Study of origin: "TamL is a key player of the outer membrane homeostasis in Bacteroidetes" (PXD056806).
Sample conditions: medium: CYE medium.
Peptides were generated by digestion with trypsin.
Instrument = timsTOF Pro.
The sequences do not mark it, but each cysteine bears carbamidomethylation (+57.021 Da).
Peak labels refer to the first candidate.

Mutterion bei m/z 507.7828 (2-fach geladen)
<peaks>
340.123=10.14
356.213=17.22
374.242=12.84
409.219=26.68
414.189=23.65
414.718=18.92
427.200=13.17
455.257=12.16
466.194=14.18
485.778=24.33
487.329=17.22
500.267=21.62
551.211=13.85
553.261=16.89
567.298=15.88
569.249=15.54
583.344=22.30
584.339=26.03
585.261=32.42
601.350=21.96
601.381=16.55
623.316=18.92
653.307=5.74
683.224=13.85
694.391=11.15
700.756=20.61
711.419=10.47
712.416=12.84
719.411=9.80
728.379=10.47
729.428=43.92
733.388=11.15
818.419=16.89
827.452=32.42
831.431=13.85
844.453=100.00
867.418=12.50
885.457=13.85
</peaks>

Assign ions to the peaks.
y3 +NLK at 374.242 | y4 +L at 487.329 | y6 +QN at 729.428 | y7 +D at 844.453 | y5-NH3 at 584.339 | b6-H2O at 623.316

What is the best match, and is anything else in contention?
GLDQNLNLK [0.99]

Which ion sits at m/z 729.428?
The m/z 729.428 peak is y6, meaning the last 6 residues (QNLNLK), charge 1+.

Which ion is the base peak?
Peak m/z 844.453 -> y7: the last 7 residues (DQNLNLK), charge 1+.